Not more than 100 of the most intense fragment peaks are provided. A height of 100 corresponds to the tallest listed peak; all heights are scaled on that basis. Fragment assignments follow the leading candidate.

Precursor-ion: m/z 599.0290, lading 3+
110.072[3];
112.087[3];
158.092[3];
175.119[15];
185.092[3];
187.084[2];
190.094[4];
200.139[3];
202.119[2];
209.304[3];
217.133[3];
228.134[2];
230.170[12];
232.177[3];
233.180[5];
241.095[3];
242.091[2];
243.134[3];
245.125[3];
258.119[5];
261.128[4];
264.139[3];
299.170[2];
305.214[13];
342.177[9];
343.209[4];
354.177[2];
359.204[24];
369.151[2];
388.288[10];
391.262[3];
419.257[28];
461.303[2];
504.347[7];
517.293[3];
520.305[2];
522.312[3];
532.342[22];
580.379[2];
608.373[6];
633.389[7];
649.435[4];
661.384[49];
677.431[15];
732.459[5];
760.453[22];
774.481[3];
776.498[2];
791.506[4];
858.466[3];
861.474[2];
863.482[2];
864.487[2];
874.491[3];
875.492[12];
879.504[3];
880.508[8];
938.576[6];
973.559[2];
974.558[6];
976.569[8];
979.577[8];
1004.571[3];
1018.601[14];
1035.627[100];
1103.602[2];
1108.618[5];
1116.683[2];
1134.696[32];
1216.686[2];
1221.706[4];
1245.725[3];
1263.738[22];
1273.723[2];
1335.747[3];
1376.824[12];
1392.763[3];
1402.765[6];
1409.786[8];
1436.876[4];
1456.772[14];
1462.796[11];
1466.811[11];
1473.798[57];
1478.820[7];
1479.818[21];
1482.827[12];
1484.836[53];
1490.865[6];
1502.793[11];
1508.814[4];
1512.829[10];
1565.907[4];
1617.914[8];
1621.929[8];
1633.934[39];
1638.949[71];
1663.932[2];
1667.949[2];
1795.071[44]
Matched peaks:
mz,ion
175.119,y(1)
359.204,y(3)
791.506,y(4)
938.576,y(5)
1035.627,y(6)
1134.696,y(7)
1263.738,y(8)
1376.824,y(9)
419.257,b(1)
532.342,b(2)
661.384,b(3)
760.453,b(4)
1004.571,b(6)
1436.876,b(7)
158.092,y(1)-NH3
245.125,y(2)-NH3
342.177,y(3)-NH3
774.481,y(4)-NH3
1018.601,y(6)-NH3
1116.683,y(7)-H2O
1245.725,y(8)-H2O
391.262,a(1)
504.347,a(2)
633.389,a(3)
732.459,a(4)
1795.071,precursor
677.431,internal-PFK(tmtpro)
776.498,internal-VPFK(tmtpro)
112.087,imm(R-NH3)
305.214,whole tag
Possible identities:
1) (tmtpro)-NIEVPFK(tmtpro)PSR (99%)
Molecular formula: C70[13C]14H137N17[15N]4O21; Calculated monoisotopic mass: 1794.0649 Da; Precursor error: +0.2 ppm; Bond coverage: 8 of 9; Organism: Python bivittatus; Measured neutral mass: 1794.065 Da; Stretches of unproven order: P8-S9

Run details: Source species: Python bivittatus. Recorded for this sample: material: heart ventricle tissue; mixed: pooled feeding timepoints (TMT multiplex). The proteins were cleaved with trypsin. The measurements were made on Q Exactive HF-X. Fragments with a clear isotope pattern were recalculated as singly charged ions.